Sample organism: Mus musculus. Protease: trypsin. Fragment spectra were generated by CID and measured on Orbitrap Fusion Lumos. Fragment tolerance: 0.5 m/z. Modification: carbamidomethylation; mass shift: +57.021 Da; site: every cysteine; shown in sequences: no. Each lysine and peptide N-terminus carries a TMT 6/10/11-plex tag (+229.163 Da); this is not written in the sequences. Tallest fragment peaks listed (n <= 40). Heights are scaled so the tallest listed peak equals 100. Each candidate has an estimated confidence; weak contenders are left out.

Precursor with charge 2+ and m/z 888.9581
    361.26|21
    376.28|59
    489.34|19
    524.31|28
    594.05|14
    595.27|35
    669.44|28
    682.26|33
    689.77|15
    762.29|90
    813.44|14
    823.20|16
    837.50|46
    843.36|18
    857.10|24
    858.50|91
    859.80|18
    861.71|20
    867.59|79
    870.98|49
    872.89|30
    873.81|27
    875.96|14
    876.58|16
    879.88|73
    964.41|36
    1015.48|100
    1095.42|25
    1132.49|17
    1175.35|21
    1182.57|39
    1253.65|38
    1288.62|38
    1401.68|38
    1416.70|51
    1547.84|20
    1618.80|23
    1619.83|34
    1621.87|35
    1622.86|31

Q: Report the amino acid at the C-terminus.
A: Residue: lysine (K).

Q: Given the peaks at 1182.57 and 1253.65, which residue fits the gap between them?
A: Between the peaks lies a gap of 71.08, matching alanine (A), for which the residue mass is 71.04.

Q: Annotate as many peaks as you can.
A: b7 = 1015.48; y4 = 762.29; prec-H2O(2+) = 879.88; y1 = 376.28; y10 = 1416.70; y8 = 1182.57; b9 = 1288.62; y9 = 1253.65; b10 = 1401.68; y6 = 964.41; b3 = 595.27; b4 = 682.26; b2 = 524.31; y7 = 1095.42; b8 = 1175.35; b1 = 361.26; y2 = 489.34; b5 = 813.44

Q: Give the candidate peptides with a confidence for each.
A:
1. MYASMSDCLIK, 99%

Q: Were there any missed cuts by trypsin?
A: No site was missed.

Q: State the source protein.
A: Mitochondrial glutamate carrier 1 (Slc25a22, Q9D6M3), residues 45 to 55.